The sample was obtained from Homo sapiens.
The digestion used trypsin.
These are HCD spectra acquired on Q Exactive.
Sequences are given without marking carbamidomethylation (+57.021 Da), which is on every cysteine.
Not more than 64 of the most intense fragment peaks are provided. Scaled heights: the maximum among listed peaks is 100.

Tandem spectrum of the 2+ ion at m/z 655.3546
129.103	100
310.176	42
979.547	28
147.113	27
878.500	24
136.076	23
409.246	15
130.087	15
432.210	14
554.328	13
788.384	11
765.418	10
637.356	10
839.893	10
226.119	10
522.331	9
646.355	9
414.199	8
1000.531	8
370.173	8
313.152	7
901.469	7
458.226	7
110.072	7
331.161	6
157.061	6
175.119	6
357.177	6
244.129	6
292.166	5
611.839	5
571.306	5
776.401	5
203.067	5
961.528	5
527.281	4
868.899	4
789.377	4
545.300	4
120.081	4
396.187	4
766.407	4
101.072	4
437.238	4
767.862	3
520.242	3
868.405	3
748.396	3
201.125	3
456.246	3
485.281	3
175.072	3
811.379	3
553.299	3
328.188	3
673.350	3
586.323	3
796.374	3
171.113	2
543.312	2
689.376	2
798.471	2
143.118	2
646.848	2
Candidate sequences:
- SDKTLQDIVYK | 99%
Mods: none
Formula: C58H96N14O20
Theoretical neutral mass: 1308.6925 Da
Error: +1.6 ppm
Explained intensity: 79%
Bonds covered: 10 of 10
Order taken from the database: none
Peak labels:
129.103	100 y_1-H2O
310.176	42 y_2
979.547	28 y_8
147.113	27 y_1
878.500	24 y_7
136.076	23 Y immonium
409.246	15 y_3
130.087	15 y_1-NH3
432.210	14 b_4
554.328	13 y_9^2
788.384	11 b_7
765.418	10 y_6
637.356	10 y_5
839.893	10 unassigned
226.119	10 unassigned
522.331	9 y_4
646.355	9 parent-H2O^2
414.199	8 b_4-H2O
1000.531	8 b_9
370.173	8 unassigned
313.152	7 b_3-H2O
901.469	7 b_8
458.226	7 TLQD internal
110.072	7 unassigned
331.161	6 b_3
157.061	6 unassigned
175.119	6 unassigned
357.177	6 LQD internal
244.129	6 DK internal
292.166	5 y_2-H2O
611.839	5 y_10^2
571.306	5 unassigned
776.401	5 unassigned
203.067	5 b_2
961.528	5 y_8-H2O
527.281	4 b_5-H2O
868.899	4 unassigned
789.377	4 unassigned
545.300	4 b_5
120.081	4 unassigned
396.187	4 unassigned
766.407	4 unassigned
101.072	4 Q immonium
437.238	4 unassigned
767.862	3 unassigned
520.242	3 unassigned
868.405	3 unassigned
748.396	3 y_6-NH3
201.125	3 unassigned
456.246	3 QDIV internal
485.281	3 unassigned
175.072	3 a_2
811.379	3 unassigned
553.299	3 unassigned
328.188	3 DIV internal
673.350	3 b_6
586.323	3 unassigned
796.374	3 unassigned
171.113	2 unassigned
543.312	2 unassigned
689.376	2 unassigned
798.471	2 unassigned
143.118	2 unassigned
646.848	2 parent-NH3^2